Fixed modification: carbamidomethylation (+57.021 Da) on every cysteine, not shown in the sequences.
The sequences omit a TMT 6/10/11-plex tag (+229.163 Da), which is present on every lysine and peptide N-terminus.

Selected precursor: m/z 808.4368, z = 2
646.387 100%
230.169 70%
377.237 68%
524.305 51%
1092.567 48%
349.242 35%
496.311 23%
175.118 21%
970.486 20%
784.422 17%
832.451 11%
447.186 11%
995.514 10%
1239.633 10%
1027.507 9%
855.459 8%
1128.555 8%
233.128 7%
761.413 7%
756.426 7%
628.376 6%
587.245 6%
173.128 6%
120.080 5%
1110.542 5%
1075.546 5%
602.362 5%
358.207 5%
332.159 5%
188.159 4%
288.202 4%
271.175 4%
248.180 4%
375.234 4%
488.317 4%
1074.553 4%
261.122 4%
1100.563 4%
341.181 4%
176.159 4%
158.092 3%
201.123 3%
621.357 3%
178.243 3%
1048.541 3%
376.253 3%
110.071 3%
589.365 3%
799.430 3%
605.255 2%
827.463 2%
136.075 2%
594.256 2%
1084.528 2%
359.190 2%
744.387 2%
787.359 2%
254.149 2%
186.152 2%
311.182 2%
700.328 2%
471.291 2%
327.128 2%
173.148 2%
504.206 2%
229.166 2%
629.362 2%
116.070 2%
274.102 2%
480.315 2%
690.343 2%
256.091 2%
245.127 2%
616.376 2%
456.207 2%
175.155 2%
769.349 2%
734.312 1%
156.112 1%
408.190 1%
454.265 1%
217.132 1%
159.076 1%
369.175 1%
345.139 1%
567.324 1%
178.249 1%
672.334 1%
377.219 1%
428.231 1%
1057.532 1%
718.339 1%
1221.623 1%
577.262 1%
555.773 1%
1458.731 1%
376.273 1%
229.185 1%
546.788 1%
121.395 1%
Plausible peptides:
1. FFPYAN[+0.9840]GTLSIR (99%)
Molecular formula: C74[13C]4H115N16[15N]O20; Precursor error: -1.1 ppm; Bonds covered: 11 of 11; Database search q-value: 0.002; Neutral mass: 1614.859 Da; Stretches of unproven order: none
Assignments: imm F = 120.080; imm Y = 136.075; y1-NH3 = 158.092; internal GT = 159.076; internal LS-CO = 173.128; y1 = 175.118; internal LS = 201.123; internal FP-CO = 217.132; tag ion = 230.169; internal PY-CO = 233.128; internal FP = 245.127; internal N[+0.9840]GT-H2O = 256.091; internal PY = 261.122; y2-NH3 = 271.175; internal N[+0.9840]GT = 274.102; y2 = 288.202; internal PYA = 332.159; internal AN[+0.9840]GT = 345.139; a1 = 349.242; y3-NH3 = 358.207; internal GTLS = 359.190; y3 = 375.234; b1 = 377.237; internal FPY = 408.190; internal PYAN[+0.9840] = 447.186; y4-NH3 = 471.291; y4 = 488.317; a2 = 496.311; internal PYAN[+0.9840]G = 504.206; b2 = 524.305; y10++ = 546.788; y5 = 589.365; internal PYAN[+0.9840]GT = 605.255; b3 = 621.357; y6-H2O = 628.376; y6-NH3 = 629.362; y6 = 646.387; y7-NH3 = 744.387; a4 = 756.426; y7 = 761.413; b4 = 784.422; precursor-H2O++ = 799.430; a5 = 827.463; y8 = 832.451; b5 = 855.459; b6 = 970.486; y9 = 995.514; b7 = 1027.507; y10-H2O = 1074.553; y10-NH3 = 1075.546; y10 = 1092.567; a8 = 1100.563; b8-H2O = 1110.542; b8 = 1128.555; y11-H2O = 1221.623; y11 = 1239.633

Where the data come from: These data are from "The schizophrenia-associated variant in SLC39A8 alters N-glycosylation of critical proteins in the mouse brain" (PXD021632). Sample organism: Mus musculus. Protein cleavage by trypsin. The fragmentation method was HCD, and the measurements were made on Orbitrap Fusion Lumos.